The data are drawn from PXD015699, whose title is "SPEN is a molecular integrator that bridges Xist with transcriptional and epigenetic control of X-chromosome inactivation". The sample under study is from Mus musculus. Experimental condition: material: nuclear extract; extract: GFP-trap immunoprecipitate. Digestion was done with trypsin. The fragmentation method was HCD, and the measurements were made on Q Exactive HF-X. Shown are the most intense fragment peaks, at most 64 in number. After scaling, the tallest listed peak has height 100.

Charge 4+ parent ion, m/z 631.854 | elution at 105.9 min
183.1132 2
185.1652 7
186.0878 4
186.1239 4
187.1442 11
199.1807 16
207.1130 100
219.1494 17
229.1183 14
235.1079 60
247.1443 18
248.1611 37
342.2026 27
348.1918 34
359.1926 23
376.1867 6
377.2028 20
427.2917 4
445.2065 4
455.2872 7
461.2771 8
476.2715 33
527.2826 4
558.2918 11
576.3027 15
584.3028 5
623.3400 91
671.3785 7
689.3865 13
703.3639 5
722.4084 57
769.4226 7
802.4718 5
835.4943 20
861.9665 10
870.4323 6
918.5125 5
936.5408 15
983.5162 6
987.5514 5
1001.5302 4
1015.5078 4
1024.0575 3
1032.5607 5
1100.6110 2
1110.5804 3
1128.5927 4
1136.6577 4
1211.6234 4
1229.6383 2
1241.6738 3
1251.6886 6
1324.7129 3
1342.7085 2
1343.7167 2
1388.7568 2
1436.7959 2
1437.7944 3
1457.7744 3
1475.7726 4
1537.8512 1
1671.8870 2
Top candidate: SFLLDLLNATGKDSLTLVFVETK (99%)
Modifications: none; Molecular formula: C116H190N26O36; Bond coverage: 18 of 22; Neutral mass: 2523.387 Da; Order not shown by the fragments: S1-F2, N8-A9, G11-K12, T22-K23
Peak annotations: 248.1611 y2, 377.2028 y3, 476.2715 y4, 623.3400 y5, 722.4084 y6, 835.4943 y7, 936.5408 y8, 1136.6577 y10, 1251.6886 y11, 1436.7959 y13, 1537.8512 y14, 769.4226 y14++, 861.9665 y16++, 918.5125 y17++, 1032.5607 y19++, 235.1079 b2, 348.1918 b3, 461.2771 b4, 576.3027 b5, 689.3865 b6, 802.4718 b7, 987.5514 b9, 1475.7726 b14, 359.1926 y3-H2O, 1024.0575 y19-NH3++, 558.2918 b5-H2O, 671.3785 b6-H2O, 1128.5927 b11-NH3, 1457.7744 b14-H2O, 1671.8870 b16-H2O, 207.1130 a2, 186.0878 internal NA, 186.1239 internal GK, 219.1494 internal VF-CO, 229.1183 internal LD, 247.1443 internal VF, 342.2026 internal LLD, 376.1867 internal FVE, 427.2917 internal LTLV, 455.2872 internal LLDL, 1437.7944 y13 iso1